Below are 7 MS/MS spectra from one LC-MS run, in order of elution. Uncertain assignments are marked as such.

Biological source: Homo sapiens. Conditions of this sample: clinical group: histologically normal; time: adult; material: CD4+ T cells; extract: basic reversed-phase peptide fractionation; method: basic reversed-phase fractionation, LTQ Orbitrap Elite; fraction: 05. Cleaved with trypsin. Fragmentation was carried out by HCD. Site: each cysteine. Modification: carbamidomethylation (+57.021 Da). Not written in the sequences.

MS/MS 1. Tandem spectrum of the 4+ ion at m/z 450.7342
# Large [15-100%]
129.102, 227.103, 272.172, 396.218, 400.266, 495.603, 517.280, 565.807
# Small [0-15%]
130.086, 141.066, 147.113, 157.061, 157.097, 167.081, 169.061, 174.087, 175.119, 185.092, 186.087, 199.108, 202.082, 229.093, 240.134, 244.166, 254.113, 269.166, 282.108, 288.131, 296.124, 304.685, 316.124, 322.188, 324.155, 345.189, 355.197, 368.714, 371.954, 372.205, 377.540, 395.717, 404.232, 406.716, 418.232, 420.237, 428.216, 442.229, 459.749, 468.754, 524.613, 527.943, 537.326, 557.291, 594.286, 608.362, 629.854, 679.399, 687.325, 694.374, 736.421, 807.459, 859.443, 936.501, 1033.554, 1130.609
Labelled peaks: 175.119 y1, 272.172 y2, 400.266 y3, 537.326 y4, 269.166 y4++, 608.362 y5, 304.685 y5++, 679.399 y6, 736.421 y7, 368.714 y7++, 807.459 y8, 404.232 y8++, 936.501 y9, 468.754 y9++, 1033.554 y10, 517.280 y10++, 345.189 y10+++, 1130.609 y11, 565.807 y11++, 377.540 y11+++, 629.854 y12++, 420.237 y12+++, 694.374 y13++, 495.603 y14+++, 371.954 y14++++, 524.613 y15+++, 229.093 b2, 316.124 b3, 395.717 y8-NH3++, 459.749 y9-H2O++, 557.291 y11-NH3++, 288.131 a3, 157.097 int SP-CO, 167.081 int SP-H2O, 174.087 int NS-CO, 185.092 int SP, 199.108 int PE-CO, 202.082 int NS, 227.103 int PE, 324.155 int PPE, 355.197 int PEK, 442.229 int SPEK, 372.205 y14++++ isotope
Putative IDs:
1. (carb)-ANSPEKPPEAGAAHKPR (99%)

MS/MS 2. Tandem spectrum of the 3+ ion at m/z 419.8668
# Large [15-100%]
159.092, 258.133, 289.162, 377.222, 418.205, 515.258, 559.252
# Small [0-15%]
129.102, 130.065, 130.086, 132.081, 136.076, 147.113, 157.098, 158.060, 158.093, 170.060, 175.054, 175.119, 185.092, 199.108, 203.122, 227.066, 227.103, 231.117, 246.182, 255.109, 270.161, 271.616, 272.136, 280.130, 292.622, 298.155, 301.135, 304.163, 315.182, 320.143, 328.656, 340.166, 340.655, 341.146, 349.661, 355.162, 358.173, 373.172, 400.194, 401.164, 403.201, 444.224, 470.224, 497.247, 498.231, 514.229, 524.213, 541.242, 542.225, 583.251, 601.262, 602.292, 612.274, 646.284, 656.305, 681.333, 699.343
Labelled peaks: 175.119 y1, 289.162 y2, 418.205 y3, 515.258 y4, 258.133 y4++, 602.292 y5, 699.343 y6, 315.182 b2, 158.093 b2++, 444.224 b3, 559.252 b4, 280.130 b4++, 656.305 b5, 328.656 b5++, 272.136 y2-NH3, 400.194 y3-H2O, 497.247 y4-H2O, 498.231 y4-NH3, 681.333 y6-H2O, 298.155 b2-NH3, 541.242 b4-H2O, 542.225 b4-NH3, 271.616 b4-NH3++, 320.143 b5-NH3++, 157.098 int PS-CO, 185.092 int PS, 199.108 int PE-CO, 227.103 int PE, 341.146 int PEN, 355.162 int KED-H2O, 373.172 int KED, 470.224 int KEDP, 159.092 imm(W)
Putative IDs:
1. WKEDPSPENR (80%)
2. WKEN(deam)PSPENR (10%)

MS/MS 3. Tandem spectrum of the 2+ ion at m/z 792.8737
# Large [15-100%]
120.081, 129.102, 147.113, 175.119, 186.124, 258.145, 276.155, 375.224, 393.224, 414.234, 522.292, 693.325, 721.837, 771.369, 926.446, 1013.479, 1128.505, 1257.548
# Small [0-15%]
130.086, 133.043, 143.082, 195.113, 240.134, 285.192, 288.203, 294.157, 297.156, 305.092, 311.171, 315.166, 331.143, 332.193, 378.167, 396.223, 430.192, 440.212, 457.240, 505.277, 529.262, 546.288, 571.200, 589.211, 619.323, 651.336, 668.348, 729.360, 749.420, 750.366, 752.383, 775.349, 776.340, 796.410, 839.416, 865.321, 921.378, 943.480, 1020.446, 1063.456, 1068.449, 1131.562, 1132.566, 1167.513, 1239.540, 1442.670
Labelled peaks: 147.113 y1, 276.155 y2, 375.224 y3, 522.292 y4, 651.336 y5, 752.383 y6, 839.416 y7, 926.446 y8, 1013.479 y9, 1128.505 y10, 1257.548 y11, 693.325 y12++, 1442.670 y13, 721.837 y13++, 143.082 b1, 457.240 b4, 1063.456 b10, 129.102 y1-H2O, 130.086 y1-NH3, 258.145 y2-H2O, 1239.540 y11-H2O, 311.171 b3-NH3, 440.212 b4-NH3, 186.124 int GK, 297.156 int GKE-H2O, 315.166 int GKE, 378.167 int TEF, 430.192 int GKED, 120.081 imm(F)
Putative IDs:
1. (carb)-VGKEDSSSTEFVEK (99%)

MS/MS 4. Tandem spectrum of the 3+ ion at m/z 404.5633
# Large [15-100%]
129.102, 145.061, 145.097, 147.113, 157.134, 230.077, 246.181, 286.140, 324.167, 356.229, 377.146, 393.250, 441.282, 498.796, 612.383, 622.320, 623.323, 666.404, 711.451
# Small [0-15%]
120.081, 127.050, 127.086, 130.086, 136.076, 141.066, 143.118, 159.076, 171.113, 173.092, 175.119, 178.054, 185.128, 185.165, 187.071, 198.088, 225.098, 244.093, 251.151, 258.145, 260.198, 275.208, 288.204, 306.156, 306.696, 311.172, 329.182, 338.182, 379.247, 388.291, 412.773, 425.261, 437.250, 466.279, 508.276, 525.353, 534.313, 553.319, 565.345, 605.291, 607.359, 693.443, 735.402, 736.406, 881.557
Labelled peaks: 147.113 y1, 275.208 y2, 388.291 y3, 525.353 y4, 612.383 y5, 306.696 y5++, 711.451 y6, 356.229 y6++, 412.773 y7++, 881.557 y8, 441.282 y8++, 498.796 y9++, 534.313 y10++, 145.061 b1, 129.102 y1-H2O, 130.086 y1-NH3, 693.443 y6-H2O, 198.088 b2-H2O, 244.093 int ADG, 286.140 int DGI, 306.156 int VSH-H2O, 324.167 int VSH, 338.182 int SHL, 379.247 int HLK, 437.250 int IVSH, 466.279 int SHLK
Putative IDs:
1. (carb)-TADGIVSHLKK (99%)

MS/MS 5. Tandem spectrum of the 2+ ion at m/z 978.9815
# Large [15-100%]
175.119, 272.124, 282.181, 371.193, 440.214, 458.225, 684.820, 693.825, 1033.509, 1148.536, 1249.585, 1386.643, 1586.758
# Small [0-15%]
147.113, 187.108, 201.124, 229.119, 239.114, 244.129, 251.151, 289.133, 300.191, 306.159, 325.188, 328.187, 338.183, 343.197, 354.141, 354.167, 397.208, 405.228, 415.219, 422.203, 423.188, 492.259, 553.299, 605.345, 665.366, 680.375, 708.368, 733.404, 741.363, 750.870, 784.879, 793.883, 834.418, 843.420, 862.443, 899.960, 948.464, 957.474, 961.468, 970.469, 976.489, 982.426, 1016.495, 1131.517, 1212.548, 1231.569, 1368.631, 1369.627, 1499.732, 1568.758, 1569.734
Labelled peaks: 175.119 y1, 306.159 y2, 405.228 y3, 492.259 y4, 605.345 y5, 733.404 y6, 862.443 y7, 976.489 y8, 1033.509 y9, 1148.536 y10, 1249.585 y11, 1386.643 y12, 693.825 y12++, 1499.732 y13, 1586.758 y14, 793.883 y14++, 843.420 y15++, 899.960 y16++, 272.124 b2, 371.193 b3, 458.225 b4, 708.368 b6, 289.133 y2-NH3, 1131.517 y10-NH3, 1231.569 y11-H2O, 1368.631 y12-H2O, 1369.627 y12-NH3, 684.820 y12-H2O++, 741.363 y13-H2O++, 1568.758 y14-H2O, 1569.734 y14-NH3, 784.879 y14-H2O++, 834.418 y15-H2O++, 440.214 b4-H2O, 553.299 b5-H2O, 244.129 a2, 343.197 a3, 680.375 a6, 970.469 prec-NH3++, 187.108 int VS, 201.124 int SI, 239.114 int HT, 251.151 int IH, 282.181 int LVS-H2O, 300.191 int LVS, 338.183 int SIH, 354.141 int HTD
Putative IDs:
1. (carb)-DLVSIHTDGNEQLSVMR (90%)

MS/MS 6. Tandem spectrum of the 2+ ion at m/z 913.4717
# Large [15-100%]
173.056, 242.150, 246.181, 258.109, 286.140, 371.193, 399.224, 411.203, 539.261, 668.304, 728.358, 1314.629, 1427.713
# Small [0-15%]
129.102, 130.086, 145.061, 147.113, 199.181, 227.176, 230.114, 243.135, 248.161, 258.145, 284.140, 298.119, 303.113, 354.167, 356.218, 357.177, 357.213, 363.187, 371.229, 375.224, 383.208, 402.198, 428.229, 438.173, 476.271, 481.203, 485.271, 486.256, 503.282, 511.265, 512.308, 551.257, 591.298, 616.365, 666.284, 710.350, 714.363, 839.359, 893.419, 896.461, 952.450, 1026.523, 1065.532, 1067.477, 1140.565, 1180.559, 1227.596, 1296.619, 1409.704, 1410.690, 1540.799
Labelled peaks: 147.113 y1, 248.161 y2, 363.187 y3, 476.271 y4, 591.298 y5, 728.358 y6, 1026.523 y9, 1140.565 y10, 1227.596 y11, 1314.629 y12, 1427.713 y13, 714.363 y13++, 1540.799 y14, 173.056 b1, 286.140 b2, 399.224 b3, 512.308 b4, 129.102 y1-H2O, 130.086 y1-NH3, 710.350 y6-H2O, 1296.619 y12-H2O, 1409.704 y13-H2O, 1410.690 y13-NH3, 145.061 a1, 258.145 a2, 371.229 a3, 199.181 int LI-CO, 227.176 int LI, 402.198 int LSSN, 438.173 int GQHD, 481.203 int HDLD
Putative IDs:
1. (carb)-ELILSSNIGQHDLDTK (99%)

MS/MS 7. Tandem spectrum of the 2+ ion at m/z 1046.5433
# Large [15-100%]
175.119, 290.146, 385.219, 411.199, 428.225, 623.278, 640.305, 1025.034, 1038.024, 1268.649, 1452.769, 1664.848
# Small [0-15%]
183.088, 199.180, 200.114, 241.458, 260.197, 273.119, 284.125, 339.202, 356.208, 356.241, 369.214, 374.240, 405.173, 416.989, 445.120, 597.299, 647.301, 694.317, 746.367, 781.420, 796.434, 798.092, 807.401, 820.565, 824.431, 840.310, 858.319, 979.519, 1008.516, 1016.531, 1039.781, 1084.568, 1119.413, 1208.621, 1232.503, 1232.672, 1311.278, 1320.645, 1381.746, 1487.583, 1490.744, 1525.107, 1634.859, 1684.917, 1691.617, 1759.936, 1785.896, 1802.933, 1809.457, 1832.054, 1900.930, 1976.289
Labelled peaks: 175.119 y1, 290.146 y2, 405.173 y3, 647.301 y5, 746.367 y6, 1084.568 y9, 1268.649 y11, 1452.769 y13, 1664.848 y15, 200.114 b1, 428.225 b3, 640.305 b5, 824.431 b7, 1008.516 b9, 1802.933 b16, 273.119 y2-NH3, 411.199 b3-NH3, 623.278 b5-NH3, 694.317 b6-NH3, 807.401 b7-NH3, 1785.896 b16-NH3, 1900.930 b17-NH3, 796.434 a7, 1038.024 prec-NH3++, 284.125 int PDA, 339.202 int PIQ, 369.214 int AIPS
Putative IDs:
1. (carb)-RLDPDAIPSPIQVIEDDR (90%)